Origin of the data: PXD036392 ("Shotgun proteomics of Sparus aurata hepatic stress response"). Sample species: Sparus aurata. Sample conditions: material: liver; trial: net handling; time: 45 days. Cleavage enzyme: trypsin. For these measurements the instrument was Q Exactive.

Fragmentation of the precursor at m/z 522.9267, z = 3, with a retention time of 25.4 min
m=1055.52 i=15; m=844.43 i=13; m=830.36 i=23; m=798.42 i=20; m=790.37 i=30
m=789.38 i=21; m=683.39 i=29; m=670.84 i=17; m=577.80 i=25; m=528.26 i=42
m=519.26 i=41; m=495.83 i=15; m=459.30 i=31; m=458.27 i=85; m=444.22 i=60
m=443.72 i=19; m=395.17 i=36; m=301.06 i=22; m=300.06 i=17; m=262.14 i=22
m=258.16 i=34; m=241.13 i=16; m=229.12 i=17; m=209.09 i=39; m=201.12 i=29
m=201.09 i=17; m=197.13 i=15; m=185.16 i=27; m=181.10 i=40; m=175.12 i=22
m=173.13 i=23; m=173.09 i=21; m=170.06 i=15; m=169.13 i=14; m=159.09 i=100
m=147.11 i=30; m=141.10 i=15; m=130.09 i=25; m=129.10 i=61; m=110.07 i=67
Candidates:
1) EPWVEQDSHGRVK	99%
Mods: none; Calculated monoisotopic mass: 1565.7587 Da; Mass error: -0.2 ppm; Bonds covered: 7 of 12; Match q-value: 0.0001; Protein's organism: Sparus aurata; Neutral mass: 1565.758 Da
Matched peaks: 110.07 imm(H), 129.10 y1-H2O, 130.09 y1-NH3, 147.11 y1, 159.09 imm(W), 201.12 internal VE-CO, 209.09 b2-H2O, 229.12 internal VE, 395.17 b3-H2O, 459.30 y4, 519.26 y9-H2O^2+, 528.26 y9^2+, 577.80 y10^2+, 670.84 y11^2+, 683.39 y6, 798.42 y7, 1055.52 y9